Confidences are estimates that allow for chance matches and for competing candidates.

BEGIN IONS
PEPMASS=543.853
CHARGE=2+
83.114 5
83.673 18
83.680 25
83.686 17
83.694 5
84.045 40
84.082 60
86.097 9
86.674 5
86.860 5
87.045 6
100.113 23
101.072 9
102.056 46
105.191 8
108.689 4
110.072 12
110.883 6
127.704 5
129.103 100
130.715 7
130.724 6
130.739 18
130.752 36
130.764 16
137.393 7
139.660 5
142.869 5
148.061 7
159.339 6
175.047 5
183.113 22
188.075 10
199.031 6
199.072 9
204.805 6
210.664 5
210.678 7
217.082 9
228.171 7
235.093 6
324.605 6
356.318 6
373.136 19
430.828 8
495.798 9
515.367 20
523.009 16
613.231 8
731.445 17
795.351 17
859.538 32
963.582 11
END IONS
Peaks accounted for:
mz,ion
515.37,y4
731.45,y6 +TD
859.54,y7 +K
228.17,b2 +KV
84.08,Imm-K-NH3
86.10,Imm-L/I
Best hit: KVKTDVRKL, probability 0.90
Formula: C48H91N15O13; Intensity explained: 19%; Bond coverage: 3 of 8; Protein: Catenin delta-1 (CTNND1, O60716); Residues: 399-407; Species: Homo sapiens; Neutral mass: 1085.691 Da; Stretches of unproven order: K1-V2, T4-D5, V6-L9

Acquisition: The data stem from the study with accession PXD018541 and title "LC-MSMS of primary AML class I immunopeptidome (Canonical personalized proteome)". The material is from Homo sapiens. Experimental condition: material: leukemic blasts; clinical group: acute myeloid leukemia; extract: MHC class I peptides. Digestion enzyme: none used. MS used: Q Exactive HF.